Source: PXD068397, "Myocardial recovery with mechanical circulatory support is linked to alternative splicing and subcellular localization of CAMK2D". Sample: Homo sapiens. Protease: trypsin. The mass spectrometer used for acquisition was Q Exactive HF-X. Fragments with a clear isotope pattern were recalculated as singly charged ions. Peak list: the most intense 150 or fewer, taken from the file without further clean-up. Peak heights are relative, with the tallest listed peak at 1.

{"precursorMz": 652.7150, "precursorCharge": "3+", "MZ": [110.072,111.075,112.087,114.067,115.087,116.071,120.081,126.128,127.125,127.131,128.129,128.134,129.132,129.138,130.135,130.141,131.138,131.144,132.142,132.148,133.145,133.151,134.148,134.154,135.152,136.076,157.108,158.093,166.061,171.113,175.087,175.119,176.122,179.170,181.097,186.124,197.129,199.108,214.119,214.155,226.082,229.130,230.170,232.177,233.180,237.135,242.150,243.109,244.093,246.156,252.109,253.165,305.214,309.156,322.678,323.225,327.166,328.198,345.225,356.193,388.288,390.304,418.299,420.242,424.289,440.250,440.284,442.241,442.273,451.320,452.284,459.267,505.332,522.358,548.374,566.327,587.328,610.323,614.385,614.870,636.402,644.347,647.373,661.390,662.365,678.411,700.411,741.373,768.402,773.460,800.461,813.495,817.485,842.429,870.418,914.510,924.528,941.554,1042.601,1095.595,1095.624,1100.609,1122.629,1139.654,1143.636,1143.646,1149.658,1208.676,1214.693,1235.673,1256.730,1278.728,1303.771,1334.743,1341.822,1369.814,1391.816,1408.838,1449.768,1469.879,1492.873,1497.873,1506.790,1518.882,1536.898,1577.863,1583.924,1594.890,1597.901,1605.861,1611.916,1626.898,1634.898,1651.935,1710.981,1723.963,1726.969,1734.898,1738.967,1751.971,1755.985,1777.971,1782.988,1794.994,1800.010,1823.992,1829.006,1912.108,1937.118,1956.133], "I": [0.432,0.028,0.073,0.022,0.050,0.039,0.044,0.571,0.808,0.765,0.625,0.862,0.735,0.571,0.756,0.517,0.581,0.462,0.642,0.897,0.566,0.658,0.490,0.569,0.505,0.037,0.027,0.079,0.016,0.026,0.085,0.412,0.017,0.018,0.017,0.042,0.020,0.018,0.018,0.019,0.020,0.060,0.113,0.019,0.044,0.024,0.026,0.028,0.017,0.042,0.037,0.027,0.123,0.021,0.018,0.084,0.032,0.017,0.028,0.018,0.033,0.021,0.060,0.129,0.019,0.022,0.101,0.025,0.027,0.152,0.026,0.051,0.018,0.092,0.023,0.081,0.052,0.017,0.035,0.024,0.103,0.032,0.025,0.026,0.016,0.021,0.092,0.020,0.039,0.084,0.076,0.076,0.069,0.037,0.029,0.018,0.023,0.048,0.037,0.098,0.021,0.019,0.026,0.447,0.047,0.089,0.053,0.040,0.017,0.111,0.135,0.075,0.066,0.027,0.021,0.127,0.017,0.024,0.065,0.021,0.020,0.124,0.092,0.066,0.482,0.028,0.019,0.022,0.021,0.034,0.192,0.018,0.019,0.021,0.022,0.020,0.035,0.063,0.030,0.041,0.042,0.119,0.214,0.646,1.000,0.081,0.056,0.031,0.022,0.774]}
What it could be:
#1 [TMTpro]-DQLRPTQLLQNVAR	confident
Chemical formula: C78[13C]7H147N25[15N]2O25
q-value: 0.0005
Source protein: Myoferlin (MYOF, Q9NZM1)
Taxon: Homo sapiens
Fragment matches: 132.15 is reporter, 128.13 is reporter, 127.13 is reporter, 1956.13 is precursor, 127.13 is reporter, 130.14 is reporter, 129.13 is reporter, 133.15 is reporter, 132.14 is reporter, 128.13 is reporter, 131.14 is reporter, 126.13 is reporter, 129.14 is reporter, 134.15 is reporter, 133.15 is reporter, 130.14 is reporter, 135.15 is reporter, 134.15 is reporter, 1536.90 is y13, 131.14 is reporter, 1139.65 is y10, 175.12 is y1, 1611.92 is b11, 1256.73 is b8, 420.24 is b1, 1369.81 is b9, 1497.87 is b10, 305.21 is cleaved tag, 700.41 is y6, 1143.65 is b7, 158.09 is y1-NH3, 813.50 is y7, 800.46 is b4-NH3, 1278.73 is y11-NH3, 112.09 is immonium R-NH3, 817.49 is b4, 1518.88 is y13-H2O, 229.13 is y2-NH3, 587.33 is y5, 459.27 is y4, 941.55 is y8, 246.16 is y2, 1042.60 is y9, 327.17 is int(PTQ), 345.23 is y3, 157.11 is y1-H2O, 1122.63 is y10-NH3, 661.39 is b3, 442.24 is y4-NH3, 1408.84 is y12, 924.53 is y8-NH3, 1594.89 is b11-NH3, 1710.98 is b12, 440.25 is int(PTQL), 1341.82 is a9, 309.16 is int(PTQ-H2O), 1469.88 is a10, 1583.92 is a11, 356.19 is int(LQN), 1391.82 is y12-NH3, 328.20 is y3-NH3, 176.12 is y1 isotope